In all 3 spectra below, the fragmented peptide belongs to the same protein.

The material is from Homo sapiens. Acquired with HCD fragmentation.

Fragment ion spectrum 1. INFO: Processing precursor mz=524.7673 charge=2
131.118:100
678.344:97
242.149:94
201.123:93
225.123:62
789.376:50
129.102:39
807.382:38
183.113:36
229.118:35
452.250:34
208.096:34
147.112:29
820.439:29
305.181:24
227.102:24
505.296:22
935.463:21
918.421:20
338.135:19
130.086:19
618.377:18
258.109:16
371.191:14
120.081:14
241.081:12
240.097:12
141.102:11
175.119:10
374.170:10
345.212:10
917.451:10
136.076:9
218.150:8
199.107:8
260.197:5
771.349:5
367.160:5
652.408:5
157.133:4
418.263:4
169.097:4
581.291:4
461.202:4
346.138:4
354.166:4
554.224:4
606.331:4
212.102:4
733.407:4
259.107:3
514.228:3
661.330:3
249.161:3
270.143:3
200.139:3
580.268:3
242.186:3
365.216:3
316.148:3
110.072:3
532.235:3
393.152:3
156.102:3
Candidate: LQEPEFSAK, probability 99%
Fragment ions: 678.344 (y6) | 242.149 (b2) | 201.123 (y2-17) | 225.123 (b2-17) | 789.376 (y7-18) | 129.102 (y1-18) | 807.382 (y7) | 452.250 (y4) | 147.112 (y1) | 305.181 (y3) | 227.102 (int EP) | 918.421 (y8-17) | 130.086 (y1-17) | 258.109 (int QE) | 371.191 (b3) | 120.081 (imm F) | 240.097 (int QE-18) | 374.170 (int PEF) | 218.150 (y2) | 199.107 (int EP-28) | 581.291 (y5) | 461.202 (int PEFS) | 354.166 (b3-17) | 200.139 (y2-18) | 532.235 (int PEFSA)

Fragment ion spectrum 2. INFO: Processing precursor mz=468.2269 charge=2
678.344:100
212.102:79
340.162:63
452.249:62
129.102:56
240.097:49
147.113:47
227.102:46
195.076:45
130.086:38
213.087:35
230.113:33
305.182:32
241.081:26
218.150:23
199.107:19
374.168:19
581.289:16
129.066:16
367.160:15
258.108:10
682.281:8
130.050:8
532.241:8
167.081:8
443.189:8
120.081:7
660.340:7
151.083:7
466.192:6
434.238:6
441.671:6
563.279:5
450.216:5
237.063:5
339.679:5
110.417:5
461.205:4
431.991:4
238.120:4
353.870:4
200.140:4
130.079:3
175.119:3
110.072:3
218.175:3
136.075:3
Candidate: QEPEFSAK, probability 99%
Fragment ions: 678.344 (y6) | 452.249 (y4) | 129.102 (y1-18) | 240.097 (b2-18) | 147.113 (y1) | 227.102 (int EP) | 130.086 (y1-17) | 230.113 (a2) | 305.182 (y3) | 241.081 (b2-17) | 218.150 (y2) | 199.107 (int EP-28) | 374.168 (int PEF) | 581.289 (y5) | 258.108 (b2) | 532.241 (int PEFSA) | 120.081 (imm F) | 660.340 (y6-18) | 466.192 (b4-18) | 434.238 (y4-18) | 563.279 (y5-18) | 339.679 (y6^2+) | 461.205 (int PEFS) | 200.140 (y2-18)

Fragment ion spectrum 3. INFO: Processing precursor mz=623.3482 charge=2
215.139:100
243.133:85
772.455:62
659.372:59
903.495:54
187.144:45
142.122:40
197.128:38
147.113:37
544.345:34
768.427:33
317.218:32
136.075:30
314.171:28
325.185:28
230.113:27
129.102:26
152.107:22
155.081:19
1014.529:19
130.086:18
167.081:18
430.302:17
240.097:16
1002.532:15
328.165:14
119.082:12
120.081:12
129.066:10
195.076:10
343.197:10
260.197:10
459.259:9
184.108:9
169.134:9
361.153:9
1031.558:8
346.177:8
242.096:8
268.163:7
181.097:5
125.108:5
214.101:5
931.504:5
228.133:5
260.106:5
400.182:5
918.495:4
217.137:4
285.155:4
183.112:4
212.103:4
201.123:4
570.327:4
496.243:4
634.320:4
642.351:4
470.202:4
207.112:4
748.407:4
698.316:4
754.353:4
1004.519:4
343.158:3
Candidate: LTQMLDNLGLK, probability 99%
Fragment ions: 215.139 (b2) | 772.455 (y7) | 659.372 (y6) | 903.495 (y8) | 187.144 (a2) | 197.128 (b2-18) | 147.113 (y1) | 544.345 (y5) | 317.218 (y3) | 325.185 (b3-18) | 230.113 (int TQ) | 129.102 (y1-18) | 1014.529 (y9-17) | 130.086 (y1-17) | 430.302 (y4) | 343.197 (b3) | 260.197 (y2) | 361.153 (int TQM) | 1031.558 (y9) | 228.133 (int NL) | 260.106 (int QM) | 400.182 (int DNLG) | 285.155 (int NLG) | 212.103 (int TQ-18) | 642.351 (y6-17) | 343.158 (int LDN)

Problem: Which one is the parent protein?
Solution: Histamine N-methyltransferase (HNMT, P50135).

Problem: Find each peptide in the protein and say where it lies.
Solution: LTQMLDNLGLK (204-214), LQEPEFSAK (266-274), QEPEFSAK (267-274).

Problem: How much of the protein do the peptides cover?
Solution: Covered residues: 20/292 (7%).